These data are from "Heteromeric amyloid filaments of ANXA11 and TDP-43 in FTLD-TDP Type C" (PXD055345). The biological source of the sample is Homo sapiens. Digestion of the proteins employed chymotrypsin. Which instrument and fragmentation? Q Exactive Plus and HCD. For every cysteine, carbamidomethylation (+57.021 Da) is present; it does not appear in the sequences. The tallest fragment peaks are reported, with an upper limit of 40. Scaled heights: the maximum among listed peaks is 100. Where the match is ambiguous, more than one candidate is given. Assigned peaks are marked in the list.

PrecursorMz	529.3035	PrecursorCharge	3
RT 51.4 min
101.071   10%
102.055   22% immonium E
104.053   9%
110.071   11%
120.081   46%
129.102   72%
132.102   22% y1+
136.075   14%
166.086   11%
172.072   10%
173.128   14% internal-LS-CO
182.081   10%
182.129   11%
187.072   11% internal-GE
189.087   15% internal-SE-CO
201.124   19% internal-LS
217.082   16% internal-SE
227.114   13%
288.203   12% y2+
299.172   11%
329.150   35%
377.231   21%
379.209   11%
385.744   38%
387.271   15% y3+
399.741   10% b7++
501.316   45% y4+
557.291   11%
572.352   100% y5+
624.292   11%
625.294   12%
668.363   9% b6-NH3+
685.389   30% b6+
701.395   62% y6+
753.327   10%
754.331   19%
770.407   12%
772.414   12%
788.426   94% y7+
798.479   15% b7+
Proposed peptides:
  KIKGEELSEANVRL (prob. 0.99)
Modified residues: none
Matched intensity: 55%
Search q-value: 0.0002
From protein: Dynactin subunit 1 (DCTN1, Q14203)
Protein positions: 960-973
Taxon: Homo sapiens
Precursor neutral mass: 1584.889 Da
Order not shown by the fragments: K1-E6